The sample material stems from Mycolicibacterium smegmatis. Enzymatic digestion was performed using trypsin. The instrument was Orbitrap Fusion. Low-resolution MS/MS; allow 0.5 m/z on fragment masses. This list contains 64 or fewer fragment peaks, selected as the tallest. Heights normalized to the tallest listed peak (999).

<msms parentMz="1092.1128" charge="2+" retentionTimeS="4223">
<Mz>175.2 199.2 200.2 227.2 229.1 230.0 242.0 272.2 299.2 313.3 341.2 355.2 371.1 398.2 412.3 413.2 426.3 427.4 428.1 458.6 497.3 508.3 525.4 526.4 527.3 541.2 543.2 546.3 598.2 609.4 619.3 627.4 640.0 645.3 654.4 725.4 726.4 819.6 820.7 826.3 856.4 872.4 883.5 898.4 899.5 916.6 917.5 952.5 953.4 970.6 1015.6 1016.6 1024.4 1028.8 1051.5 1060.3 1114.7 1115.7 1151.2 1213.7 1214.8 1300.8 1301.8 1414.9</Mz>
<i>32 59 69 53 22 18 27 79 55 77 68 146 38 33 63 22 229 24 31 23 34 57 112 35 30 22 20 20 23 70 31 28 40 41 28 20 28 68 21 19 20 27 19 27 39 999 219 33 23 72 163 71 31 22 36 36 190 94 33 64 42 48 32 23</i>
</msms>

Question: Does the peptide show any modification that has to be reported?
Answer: None.

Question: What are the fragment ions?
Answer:
| m/z | ion |
|---|---|
| 175.2 | y1 |
| 272.2 | y2 |
| 609.4 | y5 |
| 819.6 | y7 |
| 916.6 | y8 |
| 1015.6 | y9 |
| 1114.7 | y10 |
| 1213.7 | y11 |
| 1300.8 | y12 |
| 1414.9 | y13 |
| 227.2 | b2 |
| 355.2 | b3 |
| 426.3 | b4 |
| 525.4 | b5 |
| 654.4 | b6 |
| 883.5 | b8 |
| 970.6 | b9 |
| 899.5 | y8-NH3 |
| 952.5 | b9-H2O |
| 1051.5 | b10-H2O |
| 199.2 | a2 |
| 398.2 | a4 |
| 497.3 | a5 |
| 427.4 | b4 isotope |
| 526.4 | b5 isotope |
| 820.7 | y7 isotope |
| 917.5 | y8 isotope |
| 1016.6 | y9 isotope |
| 1115.7 | y10 isotope |
| 1214.8 | y11 isotope |
| 1301.8 | y12 isotope |

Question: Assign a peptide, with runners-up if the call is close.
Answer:
1. IIQAVEDNSVVVPPLTHVPR (prob. 0.99)

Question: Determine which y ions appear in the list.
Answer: y1, y2, y5, y7, y8, y9, y10, y11, y12 and y13.

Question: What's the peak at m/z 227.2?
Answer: The peak at m/z 227.2 is b2: the first 2 residues (II), charge 1+.